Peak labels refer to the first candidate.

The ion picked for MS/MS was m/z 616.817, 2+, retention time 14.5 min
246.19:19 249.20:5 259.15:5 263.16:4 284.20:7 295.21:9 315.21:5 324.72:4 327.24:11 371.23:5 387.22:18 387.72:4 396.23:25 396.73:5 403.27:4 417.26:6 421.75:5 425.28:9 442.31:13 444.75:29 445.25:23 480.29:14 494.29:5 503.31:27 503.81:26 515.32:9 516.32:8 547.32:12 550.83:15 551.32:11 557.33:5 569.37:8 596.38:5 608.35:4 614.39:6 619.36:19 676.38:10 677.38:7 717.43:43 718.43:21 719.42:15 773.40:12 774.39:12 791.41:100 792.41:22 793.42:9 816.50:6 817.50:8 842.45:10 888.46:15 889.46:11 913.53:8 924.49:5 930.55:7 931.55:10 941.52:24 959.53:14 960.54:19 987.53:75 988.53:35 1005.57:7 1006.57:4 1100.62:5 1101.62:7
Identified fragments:
  246.19 y2 +LN
  442.31 y4 +PV
  557.33 y5 +D
  913.53 y8 +ENL
  676.38 b5
  791.41 b6 +D
  396.23 b6^2
  888.46 b7 +P
  444.75 b7^2
  987.53 b8 +V
  494.29 b8^2
  1100.62 b9 +L
  550.83 b9^2
  327.24 y3-18
  425.28 y4-17
  773.40 b6-18
  774.39 b6-17
  959.53 a8
  792.41 b6 13C
  889.46 b7 13C
  988.53 b8 13C
Putative peptide: YRENLDPVLN
Confidence in the match: 0.99
PTMs: none | Chemical formula: C54H85N15O18 | Matched intensity: 49% | Taxon: Saccharomyces cerevisiae | Order not fixed by the main ion series: Y1-R2, E3-L5

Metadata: This one is from Saccharomyces cerevisiae. Recorded for this sample: strain: BY4741; material: isolated vacuoles; genotype: wild type; time: stationary phase. The proteins were cleaved with trypsin. Fragment tolerance: 0.5 m/z.